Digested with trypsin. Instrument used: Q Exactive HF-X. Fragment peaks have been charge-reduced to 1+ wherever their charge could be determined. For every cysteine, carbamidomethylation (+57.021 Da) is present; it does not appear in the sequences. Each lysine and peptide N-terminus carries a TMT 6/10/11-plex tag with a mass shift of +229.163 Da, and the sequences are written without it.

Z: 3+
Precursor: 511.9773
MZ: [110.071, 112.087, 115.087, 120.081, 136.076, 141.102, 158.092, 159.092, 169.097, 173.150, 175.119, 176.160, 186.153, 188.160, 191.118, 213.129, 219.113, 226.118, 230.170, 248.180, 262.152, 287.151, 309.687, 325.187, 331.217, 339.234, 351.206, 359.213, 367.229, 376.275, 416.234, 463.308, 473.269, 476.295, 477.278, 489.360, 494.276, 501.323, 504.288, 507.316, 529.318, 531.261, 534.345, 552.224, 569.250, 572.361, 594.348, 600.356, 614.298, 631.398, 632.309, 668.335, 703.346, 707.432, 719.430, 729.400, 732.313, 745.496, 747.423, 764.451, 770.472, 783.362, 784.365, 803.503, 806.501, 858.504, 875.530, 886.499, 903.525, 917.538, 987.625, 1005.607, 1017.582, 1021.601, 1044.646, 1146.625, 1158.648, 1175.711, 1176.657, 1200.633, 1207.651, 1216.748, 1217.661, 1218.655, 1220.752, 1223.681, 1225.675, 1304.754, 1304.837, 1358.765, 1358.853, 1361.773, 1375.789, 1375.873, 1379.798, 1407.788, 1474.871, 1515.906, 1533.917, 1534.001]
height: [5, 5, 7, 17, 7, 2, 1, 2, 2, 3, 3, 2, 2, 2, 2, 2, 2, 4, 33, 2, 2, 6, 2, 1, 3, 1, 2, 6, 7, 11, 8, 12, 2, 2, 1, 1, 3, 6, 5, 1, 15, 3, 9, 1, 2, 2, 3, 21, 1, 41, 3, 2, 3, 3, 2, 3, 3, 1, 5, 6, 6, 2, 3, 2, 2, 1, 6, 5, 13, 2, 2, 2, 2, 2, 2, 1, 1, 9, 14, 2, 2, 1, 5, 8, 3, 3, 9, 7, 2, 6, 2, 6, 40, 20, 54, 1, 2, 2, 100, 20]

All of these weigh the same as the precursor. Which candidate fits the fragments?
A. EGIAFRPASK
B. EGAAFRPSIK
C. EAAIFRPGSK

EGIAFRPASK, choice A.

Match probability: 0.99
What each peak is: 1533.917 is prec; 631.398 is y4; 230.170 is whole tag; 600.356 is b4; 120.081 is immonium F; 529.318 is b3; 903.525 is b6; 463.308 is y2; 376.275 is y1; 1175.711 is y9; 534.345 is y3; 416.234 is b2; 359.213 is b1; 501.323 is a3; 770.472 is y5-NH3; 875.530 is a6; 112.087 is immonium R-NH3; 886.499 is b6-NH3; 747.423 is b5; 331.217 is a1; 1005.607 is y7; 719.430 is a5; 572.361 is a4; 917.538 is y6-NH3; 1158.648 is b9